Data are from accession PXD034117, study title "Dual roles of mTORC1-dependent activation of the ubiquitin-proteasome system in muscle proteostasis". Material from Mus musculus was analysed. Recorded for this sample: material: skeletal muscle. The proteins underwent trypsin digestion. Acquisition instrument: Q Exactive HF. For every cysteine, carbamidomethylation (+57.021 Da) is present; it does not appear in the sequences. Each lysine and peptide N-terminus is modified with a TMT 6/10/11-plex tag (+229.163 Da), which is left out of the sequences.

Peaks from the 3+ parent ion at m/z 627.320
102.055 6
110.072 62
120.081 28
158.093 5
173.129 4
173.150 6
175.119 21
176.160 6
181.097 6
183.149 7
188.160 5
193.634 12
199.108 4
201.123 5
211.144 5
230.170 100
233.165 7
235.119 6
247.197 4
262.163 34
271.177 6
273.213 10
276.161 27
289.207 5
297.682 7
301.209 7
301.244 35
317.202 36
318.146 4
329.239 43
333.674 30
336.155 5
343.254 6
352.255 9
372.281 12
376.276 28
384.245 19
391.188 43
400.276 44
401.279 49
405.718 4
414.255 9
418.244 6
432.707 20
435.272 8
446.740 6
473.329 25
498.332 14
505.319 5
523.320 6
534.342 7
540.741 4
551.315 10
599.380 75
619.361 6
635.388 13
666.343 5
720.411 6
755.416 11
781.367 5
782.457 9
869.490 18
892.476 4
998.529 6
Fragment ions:
230.17,tag ion
110.07,imm H
391.19,b5^2
317.20,b1
333.67,b4^2
120.08,imm F
276.16,b3^2
175.12,y1
432.71,b6-H2O^2
869.49,y7
635.39,y5
551.32,b3
782.46,y6
414.26,b2
435.27,y3
534.34,y4
102.06,imm E
523.32,a3
271.18,y2-NH3
418.24,y3-NH3
998.53,y8
781.37,b5
158.09,y1-NH3
289.21,a1
336.16,SFT internal
666.34,b4
318.15,SFT-H2O internal
540.74,b8-H2O^2
Rank 1: SPHDDTESFTVFLR
Est. probability: 0.99
Other candidates: n/a
Chemical formula: C81[13C]4H127N20[15N]O27; Bond coverage: 12 of 13; From protein: Proton-coupled zinc antiporter SLC30A9, mitochondrial (Slc30a9, Q5IRJ6); Location: 156-169; Measured neutral mass: 1878.938 Da